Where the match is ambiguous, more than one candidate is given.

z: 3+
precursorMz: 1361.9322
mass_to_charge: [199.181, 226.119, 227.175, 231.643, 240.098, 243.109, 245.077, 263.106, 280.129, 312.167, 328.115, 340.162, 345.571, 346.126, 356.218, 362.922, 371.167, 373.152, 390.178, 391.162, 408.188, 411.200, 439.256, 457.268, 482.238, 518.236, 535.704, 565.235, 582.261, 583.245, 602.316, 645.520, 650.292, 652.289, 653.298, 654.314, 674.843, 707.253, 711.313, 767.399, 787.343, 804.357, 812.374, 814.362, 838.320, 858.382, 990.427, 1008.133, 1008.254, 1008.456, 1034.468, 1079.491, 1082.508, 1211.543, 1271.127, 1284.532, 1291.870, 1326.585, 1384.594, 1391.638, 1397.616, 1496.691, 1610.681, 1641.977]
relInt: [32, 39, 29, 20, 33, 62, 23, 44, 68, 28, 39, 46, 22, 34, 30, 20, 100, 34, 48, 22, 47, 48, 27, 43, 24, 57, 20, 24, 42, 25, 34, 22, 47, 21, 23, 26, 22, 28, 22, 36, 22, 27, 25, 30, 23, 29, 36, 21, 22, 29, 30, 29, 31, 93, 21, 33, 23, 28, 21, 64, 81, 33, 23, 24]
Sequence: IIETYFGEEEDAVDETMAPQNAGNTFGFGSNVNQQFN
Posterior probability: 0.90
Modified residues: none; Error: -0.1 ppm; Intensity explained: 56%; Organism: Saccharomyces cerevisiae; Specificity: one end was not made by the enzyme
Ion assignments:
ion	m/z
a2	199.181
b2	227.175
int NAG	243.109
y2-NH3	263.106
y2	280.129
int DET-H2O	328.115
int PQN	340.162
int DET	346.126
b3	356.218
int NQQ	371.167
y3-H2O	390.178
y3-NH3	391.162
y3	408.188
int APQN	411.200
b4-H2O	439.256
b4	457.268
y4-H2O	518.236
int PQNAGN	582.261
b5-H2O	602.316
y5	650.292
b6	767.399
y9-NH3	990.427
b9	1082.508
b10	1211.543
b11	1326.585
b12	1397.616
b13	1496.691

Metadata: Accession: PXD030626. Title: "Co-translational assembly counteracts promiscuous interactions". The specimen is from Saccharomyces cerevisiae. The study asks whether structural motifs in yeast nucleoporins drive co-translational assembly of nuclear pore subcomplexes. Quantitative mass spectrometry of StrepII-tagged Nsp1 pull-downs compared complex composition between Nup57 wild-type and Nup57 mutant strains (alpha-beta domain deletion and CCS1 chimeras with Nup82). Experimental condition: material: affinity pull-down eluate. Proteins were proteolysed with trypsin. The mass spectrometer was Orbitrap Fusion Lumos. Note that fragments of known charge are reported as if singly charged.